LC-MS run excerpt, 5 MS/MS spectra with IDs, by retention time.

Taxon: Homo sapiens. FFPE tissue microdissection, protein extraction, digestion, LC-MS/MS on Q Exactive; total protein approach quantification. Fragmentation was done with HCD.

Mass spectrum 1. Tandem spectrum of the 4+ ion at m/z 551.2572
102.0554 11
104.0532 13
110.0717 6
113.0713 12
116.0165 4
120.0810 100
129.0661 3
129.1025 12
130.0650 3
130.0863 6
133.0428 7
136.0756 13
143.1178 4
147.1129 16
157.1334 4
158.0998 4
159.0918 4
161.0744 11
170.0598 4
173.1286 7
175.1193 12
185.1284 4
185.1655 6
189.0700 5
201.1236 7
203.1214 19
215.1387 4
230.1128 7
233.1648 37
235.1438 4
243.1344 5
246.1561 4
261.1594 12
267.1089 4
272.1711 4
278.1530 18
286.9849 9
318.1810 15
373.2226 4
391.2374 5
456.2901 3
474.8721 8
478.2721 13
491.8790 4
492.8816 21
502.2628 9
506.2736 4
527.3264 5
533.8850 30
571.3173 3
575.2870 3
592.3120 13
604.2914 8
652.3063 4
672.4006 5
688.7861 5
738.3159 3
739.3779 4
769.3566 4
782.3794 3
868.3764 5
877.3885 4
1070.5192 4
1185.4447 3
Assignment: FLGMESC[+57.0215]GIHETTFNSIMK
Assignment confidence: 99%
Other contenders: none in contention
Modified residues: carbamidomethylation on C7 | Precursor error: +1.9 ppm | Share of listed intensity explained: 57% | Neutral mass: 2201.000 Da | Order not shown by the fragments: F1-L2, M4-S6, C7-I9, E11-T13
Annotated peaks:
- 147.1129: y1 +K
- 278.1530: y2 +M
- 391.2374: y3 +I
- 478.2721: y4 +S
- 592.3120: y5 +N
- 739.3779: y6 +F
- 1070.5192: y9 +ETT
- 604.2914: y10²⁺ +H
- 769.3566: y13²⁺ +C[+57.0215]GI
- 261.1594: b2 +FL
- 318.1810: b3 +G
- 129.1025: y1-H2O
- 130.0863: y1-NH3
- 575.2870: y5-NH3
- 233.1648: a2
- 161.0744: GM-CO internal
- 173.1286: SI-CO internal
- 189.0700: GM internal
- 201.1236: SI internal
- 267.1089: HE internal
- 102.0554: E immonium
- 104.0532: M immonium
- 110.0717: H immonium
- 120.0810: F immonium
- 133.0428: C(cam) immonium

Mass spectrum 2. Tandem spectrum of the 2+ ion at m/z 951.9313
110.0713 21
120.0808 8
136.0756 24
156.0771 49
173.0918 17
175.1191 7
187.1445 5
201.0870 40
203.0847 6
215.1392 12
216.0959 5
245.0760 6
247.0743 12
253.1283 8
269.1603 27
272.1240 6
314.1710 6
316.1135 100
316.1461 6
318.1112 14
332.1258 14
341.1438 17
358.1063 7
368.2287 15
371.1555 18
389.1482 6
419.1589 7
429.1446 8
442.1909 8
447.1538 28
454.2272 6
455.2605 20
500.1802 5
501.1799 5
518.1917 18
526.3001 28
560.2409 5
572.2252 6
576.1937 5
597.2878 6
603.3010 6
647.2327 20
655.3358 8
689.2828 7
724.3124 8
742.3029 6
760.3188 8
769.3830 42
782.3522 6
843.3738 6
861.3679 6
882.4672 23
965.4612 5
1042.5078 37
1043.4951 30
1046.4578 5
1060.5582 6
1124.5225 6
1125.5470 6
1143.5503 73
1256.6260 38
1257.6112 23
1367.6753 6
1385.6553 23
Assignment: AEDMAELTC[+57.0215]LNEASVLH
Assignment confidence: 99%
Other contenders: none in contention
Modified residues: carbamidomethylation on C9 | Precursor error: -1.0 ppm | Share of listed intensity explained: 68% | Neutral mass: 1901.848 Da | Order not shown by the fragments: A1-E2
Annotated peaks:
- 156.0771: y1 +H
- 269.1603: y2 +L
- 368.2287: y3 +V
- 455.2605: y4 +S
- 526.3001: y5 +A
- 655.3358: y6 +E
- 769.3830: y7 +N
- 882.4672: y8 +L
- 1143.5503: y10 +TC[+57.0215]
- 1256.6260: y11 +L
- 201.0870: b2 +AE
- 316.1135: b3 +D
- 447.1538: b4 +M
- 518.1917: b5 +A
- 647.2327: b6 +E
- 760.3188: b7 +L
- 861.3679: b8 +T
- 843.3738: y15-NH3²⁺
- 429.1446: b4-H2O
- 500.1802: b5-H2O
- 742.3029: b7-H2O
- 173.0918: a2
- 419.1589: a4
- 187.1445: LT-CO internal
- 203.0847: MA internal
- 215.1392: LT internal
- 245.0760: ED internal
- 247.0743: DM internal
- 314.1710: AEL internal
- 318.1112: DMA internal
- 332.1258: MAE internal
- 110.0713: H immonium

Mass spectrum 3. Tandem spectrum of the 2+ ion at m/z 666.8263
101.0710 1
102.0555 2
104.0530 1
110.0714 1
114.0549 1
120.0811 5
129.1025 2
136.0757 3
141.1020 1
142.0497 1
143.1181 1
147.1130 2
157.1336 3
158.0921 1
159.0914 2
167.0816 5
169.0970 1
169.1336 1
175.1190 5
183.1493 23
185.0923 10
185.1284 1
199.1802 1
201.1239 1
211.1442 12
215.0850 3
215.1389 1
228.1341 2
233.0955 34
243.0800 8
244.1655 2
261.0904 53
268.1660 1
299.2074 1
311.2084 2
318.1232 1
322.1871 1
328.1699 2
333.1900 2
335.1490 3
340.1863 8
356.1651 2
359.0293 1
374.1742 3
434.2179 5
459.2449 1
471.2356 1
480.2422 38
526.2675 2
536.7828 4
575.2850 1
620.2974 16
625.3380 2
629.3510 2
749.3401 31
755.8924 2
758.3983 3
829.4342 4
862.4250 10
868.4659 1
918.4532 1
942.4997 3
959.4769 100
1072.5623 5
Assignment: EMIPIEWVC[+57.0215]R
Assignment confidence: 99%
Other contenders: none in contention
Modified residues: carbamidomethylation on C9 | Precursor error: +1.1 ppm | Share of listed intensity explained: 81% | Neutral mass: 1331.638 Da | Order not shown by the fragments: E1-M2
Annotated peaks:
- 175.1190: y1 +R
- 335.1490: y2 +C[+57.0215]
- 434.2179: y3 +V
- 620.2974: y4 +W
- 749.3401: y5 +E
- 862.4250: y6 +I
- 959.4769: y7 +P
- 480.2422: y7²⁺
- 1072.5623: y8 +I
- 536.7828: y8²⁺
- 261.0904: b2 +EM
- 374.1742: b3 +I
- 158.0921: y1-NH3
- 318.1232: y2-NH3
- 243.0800: b2-H2O
- 356.1651: b3-H2O
- 102.0555: a1
- 233.0955: a2
- 183.1493: IP-CO internal
- 211.1442: IP internal
- 340.1863: PIE internal
- 526.2675: PIEW internal
- 625.3380: PIEWV internal
- 104.0530: M immonium
- 159.0914: W immonium

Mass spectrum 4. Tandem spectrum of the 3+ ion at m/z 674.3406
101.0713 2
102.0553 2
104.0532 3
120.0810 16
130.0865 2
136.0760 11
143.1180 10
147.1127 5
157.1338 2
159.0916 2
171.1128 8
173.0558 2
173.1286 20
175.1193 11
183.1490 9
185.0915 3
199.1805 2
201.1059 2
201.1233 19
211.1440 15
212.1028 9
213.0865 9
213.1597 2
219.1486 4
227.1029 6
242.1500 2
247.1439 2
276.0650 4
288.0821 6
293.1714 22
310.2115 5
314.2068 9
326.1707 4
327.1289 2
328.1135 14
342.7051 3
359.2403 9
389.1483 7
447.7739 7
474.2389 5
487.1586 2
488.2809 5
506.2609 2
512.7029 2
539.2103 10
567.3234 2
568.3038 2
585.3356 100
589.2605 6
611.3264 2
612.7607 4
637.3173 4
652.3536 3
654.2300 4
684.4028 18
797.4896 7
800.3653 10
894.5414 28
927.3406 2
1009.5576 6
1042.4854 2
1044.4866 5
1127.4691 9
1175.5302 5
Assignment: SLLC[+57.0215]DPNPDDPLVPEIAR
Assignment confidence: 99%
Other contenders: none in contention
Modified residues: carbamidomethylation on C4 | Precursor error: +3.2 ppm | Share of listed intensity explained: 79% | Neutral mass: 2020.000 Da | Order not shown by the fragments: S1-L2, P6-N7, P8-D9, I16-A17
Annotated peaks:
- 175.1193: y1 +R
- 359.2403: y3 +IA
- 488.2809: y4 +E
- 585.3356: y5 +P
- 293.1714: y5²⁺
- 684.4028: y6 +V
- 342.7051: y6²⁺
- 797.4896: y7 +L
- 894.5414: y8 +P
- 447.7739: y8²⁺
- 1009.5576: y9 +D
- 611.3264: y11²⁺ +PD
- 201.1233: b2 +SL
- 314.2068: b3 +L
- 474.2389: b4 +C[+57.0215]
- 589.2605: b5 +D
- 800.3653: b7 +PN
- 1127.4691: b10 +PDD
- 567.3234: y5-H2O
- 568.3038: y5-NH3
- 173.1286: a2
- 183.1490: PL-CO internal
- 185.0915: DP-CO internal
- 211.1440: PL internal
- 212.1028: PN internal
- 213.0865: DP internal
- 213.1597: LV internal
- 227.1029: PE internal
- 276.0650: C[+57.0215]D internal
- 310.2115: PLV internal
- 326.1707: DPL internal
- 327.1289: DPN internal
- 328.1135: PDD internal
- 389.1483: LC[+57.0215]D internal
- 487.1586: C[+57.0215]DPN internal
- 539.2103: PNPDD internal
- 637.3173: PDDPLV internal
- 102.0553: E immonium

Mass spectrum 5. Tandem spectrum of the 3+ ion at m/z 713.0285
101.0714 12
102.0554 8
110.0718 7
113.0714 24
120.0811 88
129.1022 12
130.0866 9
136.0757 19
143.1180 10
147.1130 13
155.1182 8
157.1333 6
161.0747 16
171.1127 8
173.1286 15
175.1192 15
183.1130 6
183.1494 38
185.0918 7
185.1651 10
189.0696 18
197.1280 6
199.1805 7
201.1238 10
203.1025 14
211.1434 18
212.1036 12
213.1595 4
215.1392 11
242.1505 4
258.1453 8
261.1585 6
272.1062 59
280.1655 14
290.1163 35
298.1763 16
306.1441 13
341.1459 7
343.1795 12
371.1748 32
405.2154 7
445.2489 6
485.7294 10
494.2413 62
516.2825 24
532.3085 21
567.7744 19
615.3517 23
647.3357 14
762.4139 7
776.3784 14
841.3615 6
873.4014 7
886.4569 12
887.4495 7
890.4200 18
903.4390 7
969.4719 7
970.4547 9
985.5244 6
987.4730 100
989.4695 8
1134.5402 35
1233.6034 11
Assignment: GMTVPISFAVFPNEDGSLQK
Assignment confidence: 99%
Other contenders: none in contention
Modified residues: none | Precursor error: +3.5 ppm | Share of listed intensity explained: 82% | Neutral mass: 2136.064 Da | Order not shown by the fragments: G1-M2, V4-A9, G16-Q19
Annotated peaks:
- 147.1130: y1 +K
- 532.3085: y5
- 647.3357: y6 +D
- 776.3784: y7 +E
- 890.4200: y8 +N
- 987.4730: y9 +P
- 494.2413: y9²⁺
- 1134.5402: y10 +F
- 567.7744: y10²⁺
- 1233.6034: y11 +V
- 189.0696: b2 +GM
- 290.1163: b3 +T
- 129.1022: y1-H2O
- 130.0866: y1-NH3
- 258.1453: y2-NH3
- 873.4014: y8-NH3
- 969.4719: y9-H2O
- 970.4547: y9-NH3
- 485.7294: y9-NH3²⁺
- 272.1062: b3-H2O
- 371.1748: b4-H2O
- 886.4569: b9-H2O
- 985.5244: b10-H2O
- 161.0747: a2
- 143.1180: AV-CO internal
- 171.1127: AV internal
- 173.1286: TV-CO internal
- 183.1130: TV-H2O internal
- 183.1494: PI-CO internal
- 197.1280: VP internal
- 201.1238: TV internal
- 211.1434: PI internal
- 212.1036: PN internal
- 242.1505: LQ internal
- 280.1655: TVP-H2O internal
- 298.1763: TVP internal
- 306.1441: SFA internal
- 341.1459: PNE internal
- 405.2154: SFAV internal
- 516.2825: PISFA internal
- 615.3517: PISFAV internal
- 101.0714: Q immonium
- 102.0554: E immonium
- 120.0811: F immonium